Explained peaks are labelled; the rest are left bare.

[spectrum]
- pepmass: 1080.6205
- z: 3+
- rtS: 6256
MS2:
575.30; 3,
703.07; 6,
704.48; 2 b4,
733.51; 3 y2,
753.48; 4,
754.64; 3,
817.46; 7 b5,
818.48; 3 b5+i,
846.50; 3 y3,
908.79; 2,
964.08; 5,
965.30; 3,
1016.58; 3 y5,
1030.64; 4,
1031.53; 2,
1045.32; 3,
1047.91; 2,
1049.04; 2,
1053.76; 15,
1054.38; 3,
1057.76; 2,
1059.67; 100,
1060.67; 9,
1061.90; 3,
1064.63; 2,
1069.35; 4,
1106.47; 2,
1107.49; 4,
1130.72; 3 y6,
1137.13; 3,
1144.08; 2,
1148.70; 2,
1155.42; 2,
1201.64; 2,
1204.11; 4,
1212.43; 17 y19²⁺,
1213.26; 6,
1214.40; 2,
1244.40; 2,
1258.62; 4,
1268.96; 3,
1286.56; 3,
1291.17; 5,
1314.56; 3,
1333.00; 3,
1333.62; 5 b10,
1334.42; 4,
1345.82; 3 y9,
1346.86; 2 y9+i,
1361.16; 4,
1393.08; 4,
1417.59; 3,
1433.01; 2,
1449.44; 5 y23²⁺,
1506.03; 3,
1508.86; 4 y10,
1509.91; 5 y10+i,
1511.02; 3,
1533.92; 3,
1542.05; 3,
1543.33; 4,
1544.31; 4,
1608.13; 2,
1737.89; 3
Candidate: (+229.16)-IITM(+15.99)LPSSMNAVEVYSGANGILK(+229.16)K(+229.16) (confidence 0.99)
Modified residues: a TMT 6/10/11-plex tag on the N-terminus, oxidation on M4, a TMT 6/10/11-plex tag on K23 and a TMT 6/10/11-plex tag on K24 | Intensity explained: 19% | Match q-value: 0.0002 | Source protein: 3-hydroxyisobutyrate dehydrogenase, mitochondrial (Hibadh, Q99L13) | Residues: 98-121 | Taxon: Mus musculus | Neutral mass: 3238.840 Da | Order not shown by the fragments: I2-M4, P6-N10, A11-V14, S16-A18, G20-I21

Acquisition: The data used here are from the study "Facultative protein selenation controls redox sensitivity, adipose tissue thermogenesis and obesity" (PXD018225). The sample was taken from Mus musculus. Digestion enzyme: trypsin. Instrument used: LTQ Orbitrap Velos. Fragmentation used: CID. MS2 resolution: low (0.5 m/z tolerance).